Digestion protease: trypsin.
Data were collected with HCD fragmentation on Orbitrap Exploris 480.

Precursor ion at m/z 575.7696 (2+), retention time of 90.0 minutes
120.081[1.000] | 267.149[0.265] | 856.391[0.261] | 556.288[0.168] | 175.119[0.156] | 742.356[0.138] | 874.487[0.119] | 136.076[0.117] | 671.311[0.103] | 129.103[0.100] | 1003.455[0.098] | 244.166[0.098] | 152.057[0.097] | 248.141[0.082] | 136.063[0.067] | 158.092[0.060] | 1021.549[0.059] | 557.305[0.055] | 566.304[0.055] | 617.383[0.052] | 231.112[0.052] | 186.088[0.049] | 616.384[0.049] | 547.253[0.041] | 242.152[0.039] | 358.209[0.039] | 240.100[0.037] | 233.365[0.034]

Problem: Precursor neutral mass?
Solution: 1149.525 Da, from (m/z − 1.00728) × 2.

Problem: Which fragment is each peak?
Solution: 120.081 (immonium F), 136.076 (immonium Y), 158.092 (y1-NH3), 175.119 (y1), 186.088 (internal NA), 267.149 (a2), 556.288 (y4), 671.311 (y5), 742.356 (y6), 856.391 (y7), 1003.455 (y8)

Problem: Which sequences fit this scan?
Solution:
- FFNADAYFR 99%

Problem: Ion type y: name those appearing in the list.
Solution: y1, y4, y5, y6, y7 and y8.

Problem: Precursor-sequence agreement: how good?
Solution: Expected m/z 575.7694; deviation +0.3 ppm.